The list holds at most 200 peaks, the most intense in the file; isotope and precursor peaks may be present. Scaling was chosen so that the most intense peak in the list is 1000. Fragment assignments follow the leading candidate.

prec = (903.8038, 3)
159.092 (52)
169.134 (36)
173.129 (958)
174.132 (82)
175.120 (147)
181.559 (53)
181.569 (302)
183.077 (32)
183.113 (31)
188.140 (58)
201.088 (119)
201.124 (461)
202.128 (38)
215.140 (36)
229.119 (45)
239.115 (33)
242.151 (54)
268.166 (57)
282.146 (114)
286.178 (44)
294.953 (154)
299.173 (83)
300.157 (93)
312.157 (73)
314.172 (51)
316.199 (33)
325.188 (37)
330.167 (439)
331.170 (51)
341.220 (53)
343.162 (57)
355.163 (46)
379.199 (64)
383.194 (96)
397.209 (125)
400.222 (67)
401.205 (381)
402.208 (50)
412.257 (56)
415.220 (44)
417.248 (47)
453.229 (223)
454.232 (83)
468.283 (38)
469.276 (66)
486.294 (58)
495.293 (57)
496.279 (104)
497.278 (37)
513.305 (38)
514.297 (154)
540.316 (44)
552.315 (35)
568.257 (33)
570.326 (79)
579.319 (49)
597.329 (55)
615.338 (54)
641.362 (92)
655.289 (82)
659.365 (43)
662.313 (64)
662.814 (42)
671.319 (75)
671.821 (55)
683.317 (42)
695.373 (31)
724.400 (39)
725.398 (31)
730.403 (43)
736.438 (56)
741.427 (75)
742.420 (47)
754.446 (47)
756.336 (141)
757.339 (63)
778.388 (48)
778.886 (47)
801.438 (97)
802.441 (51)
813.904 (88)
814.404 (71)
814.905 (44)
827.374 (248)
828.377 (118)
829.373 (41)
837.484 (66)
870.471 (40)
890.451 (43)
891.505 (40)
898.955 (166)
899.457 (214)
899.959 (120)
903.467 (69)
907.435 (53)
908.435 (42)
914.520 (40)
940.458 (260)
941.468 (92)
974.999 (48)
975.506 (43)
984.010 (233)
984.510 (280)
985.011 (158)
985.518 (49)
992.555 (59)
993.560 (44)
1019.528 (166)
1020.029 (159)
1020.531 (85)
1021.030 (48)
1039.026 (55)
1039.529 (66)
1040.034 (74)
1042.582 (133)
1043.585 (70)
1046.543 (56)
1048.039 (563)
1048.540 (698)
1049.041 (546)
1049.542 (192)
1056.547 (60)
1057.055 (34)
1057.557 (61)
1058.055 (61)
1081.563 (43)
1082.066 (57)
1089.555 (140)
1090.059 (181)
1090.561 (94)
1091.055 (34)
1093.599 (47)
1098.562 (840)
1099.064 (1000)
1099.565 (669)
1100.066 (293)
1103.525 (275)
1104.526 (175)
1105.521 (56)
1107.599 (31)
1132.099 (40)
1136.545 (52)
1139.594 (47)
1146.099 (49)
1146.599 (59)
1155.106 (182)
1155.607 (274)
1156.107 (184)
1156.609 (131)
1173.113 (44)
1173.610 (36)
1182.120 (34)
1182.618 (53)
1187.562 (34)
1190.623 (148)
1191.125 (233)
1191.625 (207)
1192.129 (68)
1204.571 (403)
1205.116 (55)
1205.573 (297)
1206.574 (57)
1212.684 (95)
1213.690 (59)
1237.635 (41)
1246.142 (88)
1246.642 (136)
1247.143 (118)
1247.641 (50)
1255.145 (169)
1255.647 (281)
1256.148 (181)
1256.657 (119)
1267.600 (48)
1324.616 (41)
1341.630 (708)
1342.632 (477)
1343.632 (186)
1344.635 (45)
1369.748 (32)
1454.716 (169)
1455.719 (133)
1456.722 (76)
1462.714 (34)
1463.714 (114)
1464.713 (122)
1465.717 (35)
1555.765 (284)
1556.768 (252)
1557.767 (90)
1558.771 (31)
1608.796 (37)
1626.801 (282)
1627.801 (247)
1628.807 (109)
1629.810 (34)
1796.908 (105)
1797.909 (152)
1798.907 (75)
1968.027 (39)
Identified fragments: 175.120 is y1, 453.229 is y3, 568.257 is y4, 655.289 is y5, 756.336 is y6, 827.374 is y7, 940.458 is y8, 1103.525 is y9, 1204.571 is y10, 1341.630 is y11, 671.319 is y11++, 1454.716 is y12, 1555.765 is y13, 778.388 is y13++, 1626.801 is y14, 813.904 is y14++, 1796.908 is y15, 898.955 is y15++, 984.010 is y16++, 1019.528 is y17++, 1048.039 is y18++, 1098.562 is y19++, 1155.106 is y20++, 1190.623 is y21++, 1255.145 is y22++, 201.124 is b2, 330.167 is b3, 401.205 is b4, 615.338 is b6, 662.313 is y11-H2O++, 1608.796 is y14-H2O, 890.451 is y15-NH3++, 974.999 is y16-H2O++, 1039.026 is y18-H2O++, 1089.555 is y19-H2O++, 1146.099 is y20-H2O++, 1182.120 is y21-NH3++, 1246.142 is y22-H2O++, 183.113 is b2-H2O, 312.157 is b3-H2O, 383.194 is b4-H2O, 496.279 is b5-H2O, 597.329 is b6-H2O, 173.129 is a2, 183.077 is internal EA-H2O, 201.088 is internal EA, 215.140 is internal LT, 229.119 is internal VE, 239.115 is internal HT, 242.151 is internal AK(+42.01), 268.166 is internal ALT-H2O, 282.146 is internal VEA-H2O, 286.178 is internal ALT, 299.173 is internal GAK(+42.01), 300.157 is internal VEA, 314.172 is internal EAL, 341.220 is internal K(+42.01)K(+42.01), 400.222 is internal TGAK(+42.01), 412.257 is internal AK(+42.01)K(+42.01), 415.220 is internal EALT, 469.276 is internal GAK(+42.01)K(+42.01), 513.305 is internal K(+42.01)K(+42.01)AT, 174.132 is a2 isotope, 202.128 is b2 isotope, 331.170 is b3 isotope, 402.208 is b4 isotope, 454.232 is y3 isotope, 497.278 is b5-H2O isotope, 662.814 is y11-H2O++ isotope, 671.821 is y11++ isotope, 757.339 is y6 isotope, 778.886 is y13++ isotope, 814.404 is y14++ isotope, 814.905 is y14++ 2nd isotope, 828.377 is y7 isotope, 899.457 is y15++ isotope, 899.959 is y15++ 2nd isotope, 941.468 is y8 isotope, 975.506 is y16-H2O++ isotope, 984.510 is y16++ isotope, 985.011 is y16++ 2nd isotope, 985.518 is y16++ 3rd isotope, 1020.029 is y17++ isotope, 1020.531 is y17++ 2nd isotope, 1021.030 is y17++ 3rd isotope, 1039.529 is y18-H2O++ isotope, 1040.034 is y18-H2O++ 2nd isotope, 1048.540 is y18++ isotope, 1049.041 is y18++ 2nd isotope, 1049.542 is y18++ 3rd isotope, 1090.059 is y19-H2O++ isotope, 1090.561 is y19-H2O++ 2nd isotope, 1091.055 is y19-H2O++ 3rd isotope, 1099.064 is y19++ isotope, 1099.565 is y19++ 2nd isotope, 1100.066 is y19++ 3rd isotope, 1104.526 is y9 isotope, 1105.521 is y9 2nd isotope, 1146.599 is y20-H2O++ isotope, 1155.607 is y20++ isotope, 1156.107 is y20++ 2nd isotope, 1156.609 is y20++ 3rd isotope, 1182.618 is y21-NH3++ isotope, 1191.125 is y21++ isotope, 1191.625 is y21++ 2nd isotope, 1192.129 is y21++ 3rd isotope, 1205.573 is y10 isotope, 1206.574 is y10 2nd isotope, 1246.642 is y22-H2O++ isotope, 1247.143 is y22-H2O++ 2nd isotope, 1247.641 is y22-H2O++ 3rd isotope, 1255.647 is y22++ isotope, 1256.148 is y22++ 2nd isotope, 1256.657 is y22++ 3rd isotope, 1342.632 is y11 isotope, 1343.632 is y11 2nd isotope, 1344.635 is y11 3rd isotope, 1455.719 is y12 isotope, 1456.722 is y12 2nd isotope, 1556.768 is y13 isotope, 1557.767 is y13 2nd isotope, 1558.771 is y13 3rd isotope, 1627.801 is y14 isotope, 1628.807 is y14 2nd isotope, 1629.810 is y14 3rd isotope, 1797.909 is y15 isotope, 1798.907 is y15 2nd isotope
Sequence: TVEALTGAK(+42.01)K(+42.01)ATIHTYLATSDMFR
Match probability: 90%
Formula: C120H193N31O38S | Monoisotopic mass: 2708.3844 Da | Error: +1.9 ppm | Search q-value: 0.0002 | Protein's organism: Saccharomyces cerevisiae | Order not shown by the fragments: T1-V2, M22-F23

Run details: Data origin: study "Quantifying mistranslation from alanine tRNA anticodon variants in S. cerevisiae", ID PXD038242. Source species: Saccharomyces cerevisiae. The sample: material: cells; medium: medium lacking leucine and uracil. Protease for the digest: trypsin. Fragmentation was carried out by HCD, with Orbitrap Eclipse as the instrument.